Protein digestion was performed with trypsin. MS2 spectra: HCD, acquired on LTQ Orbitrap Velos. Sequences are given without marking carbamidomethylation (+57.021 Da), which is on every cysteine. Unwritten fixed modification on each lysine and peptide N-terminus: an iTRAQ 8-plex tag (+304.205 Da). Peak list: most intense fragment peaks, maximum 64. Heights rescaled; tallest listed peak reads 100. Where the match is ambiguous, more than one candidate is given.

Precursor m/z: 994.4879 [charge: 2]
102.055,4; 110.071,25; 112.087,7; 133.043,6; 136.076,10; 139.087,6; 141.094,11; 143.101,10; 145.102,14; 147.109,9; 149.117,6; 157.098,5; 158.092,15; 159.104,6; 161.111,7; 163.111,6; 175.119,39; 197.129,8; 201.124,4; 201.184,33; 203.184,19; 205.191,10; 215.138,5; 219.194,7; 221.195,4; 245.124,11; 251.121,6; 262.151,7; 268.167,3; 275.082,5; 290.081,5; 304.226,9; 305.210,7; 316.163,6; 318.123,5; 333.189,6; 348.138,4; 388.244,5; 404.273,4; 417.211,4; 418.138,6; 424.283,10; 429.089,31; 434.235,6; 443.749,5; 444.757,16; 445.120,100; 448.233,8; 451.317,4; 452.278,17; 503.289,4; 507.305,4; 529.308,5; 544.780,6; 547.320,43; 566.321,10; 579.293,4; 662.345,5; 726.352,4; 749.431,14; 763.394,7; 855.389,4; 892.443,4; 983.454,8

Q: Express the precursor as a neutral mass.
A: (m/z − 1.00728) × 2 = 1986.961 Da.

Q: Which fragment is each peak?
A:
  175.119 y1
  262.151 y2
  333.189 y3
  434.235 y4
  547.320 y5
  662.345 y6
  763.394 y7
  892.443 y8
  452.278 b1
  566.321 b2
  726.352 b3
  855.389 b4
  983.454 b5
  158.092 y1-NH3
  245.124 y2-NH3
  316.163 y3-NH3
  417.211 y4-NH3
  529.308 y5-H2O
  424.283 a1
  418.138 int CEQ
  102.055 imm E
  112.087 imm R-NH3
  133.043 imm C(cam)
  305.210 whole tag

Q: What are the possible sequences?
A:
1) FNCEQLETDLTASR 0.99

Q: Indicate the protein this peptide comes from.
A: Golgin B1 (Golgb1, G3V6A8, Rattus norvegicus), residues 2331 to 2344.